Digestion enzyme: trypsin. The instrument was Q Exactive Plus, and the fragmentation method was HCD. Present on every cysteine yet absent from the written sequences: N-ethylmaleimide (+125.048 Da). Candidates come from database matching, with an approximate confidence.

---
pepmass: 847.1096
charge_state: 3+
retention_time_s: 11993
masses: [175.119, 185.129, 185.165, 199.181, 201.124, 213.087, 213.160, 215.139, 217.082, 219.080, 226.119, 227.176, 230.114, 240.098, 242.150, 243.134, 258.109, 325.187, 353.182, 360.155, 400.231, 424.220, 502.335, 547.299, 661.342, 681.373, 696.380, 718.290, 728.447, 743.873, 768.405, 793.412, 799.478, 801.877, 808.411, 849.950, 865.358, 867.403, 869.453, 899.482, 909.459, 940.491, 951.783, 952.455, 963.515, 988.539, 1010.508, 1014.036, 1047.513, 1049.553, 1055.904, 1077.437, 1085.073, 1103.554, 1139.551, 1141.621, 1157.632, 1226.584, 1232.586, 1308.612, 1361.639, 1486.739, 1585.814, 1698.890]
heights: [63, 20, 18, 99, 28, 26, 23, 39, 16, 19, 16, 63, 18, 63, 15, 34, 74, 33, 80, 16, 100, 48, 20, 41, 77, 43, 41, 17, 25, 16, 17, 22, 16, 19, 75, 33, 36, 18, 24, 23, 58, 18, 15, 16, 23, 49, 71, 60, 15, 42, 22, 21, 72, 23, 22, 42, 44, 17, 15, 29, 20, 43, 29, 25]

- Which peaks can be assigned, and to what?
  175.119 [y1], 185.129 [internal-IA], 185.165 [internal-VI-28], 199.181 [internal-II-28], 213.160 [internal-VI], 215.139 [internal-IT], 227.176 [internal-II], 230.114 [a2], 240.098 [b2-18], 242.150 [internal-QI], 258.109 [b2], 353.182 [b3-18], 424.220 [b4-18], 502.335 [y4], 743.873 [y11^2], 793.412 [y12^2], 849.950 [y13^2], 899.482 [y14^2], 963.515 [y15^2], 1014.036 [y16^2], 1049.553 [y17^2], 1085.073 [y18^2], 1141.621 [y19^2], 1157.632 [y9], 1486.739 [y11], 1585.814 [y12], 1698.890 [y13]

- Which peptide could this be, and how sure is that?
  * EQIAATQVIVCTPEKWDIITR: 0.99

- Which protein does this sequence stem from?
  U5 small nuclear ribonucleoprotein 200 kDa helicase (Brr2, Q9VUV9), residues 578 to 598.